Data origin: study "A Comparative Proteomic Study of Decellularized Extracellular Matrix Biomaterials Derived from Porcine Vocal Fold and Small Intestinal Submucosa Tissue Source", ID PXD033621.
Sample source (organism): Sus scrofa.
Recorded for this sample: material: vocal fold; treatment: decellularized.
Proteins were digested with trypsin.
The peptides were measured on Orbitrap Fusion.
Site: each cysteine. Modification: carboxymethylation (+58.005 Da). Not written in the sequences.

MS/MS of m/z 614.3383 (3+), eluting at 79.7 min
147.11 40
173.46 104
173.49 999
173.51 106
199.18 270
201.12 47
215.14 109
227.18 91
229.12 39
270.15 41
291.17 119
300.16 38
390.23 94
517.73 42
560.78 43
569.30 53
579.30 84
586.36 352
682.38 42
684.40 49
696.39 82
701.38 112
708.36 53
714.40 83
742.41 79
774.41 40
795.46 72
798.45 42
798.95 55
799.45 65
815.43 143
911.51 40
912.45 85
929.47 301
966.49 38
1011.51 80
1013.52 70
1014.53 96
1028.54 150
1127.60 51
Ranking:
1. LITSVAEVVNNDPVVGSK (99%)
Elemental formula: C80H137N21O28; Intensity explained: 52%; Precursor neutral mass: 1839.993 Da; Residues whose order the peaks leave open: T3-E7, P13-V14, G16-S17
Peak labels: 586.36 -> y6, 929.47 -> y9, 199.18 -> a2, 1028.54 -> y10, 815.43 -> y8, 291.17 -> y3, 701.38 -> y7, 215.14 -> internal IT, 390.23 -> y4, 227.18 -> b2, 912.45 -> y9-NH3, 714.40 -> b7, 696.39 -> b7-H2O, 1011.51 -> y10-NH3, 795.46 -> b8-H2O, 1127.60 -> y11, 201.12 -> internal EV-CO, 147.11 -> y1, 229.12 -> internal EV, 300.16 -> internal VAE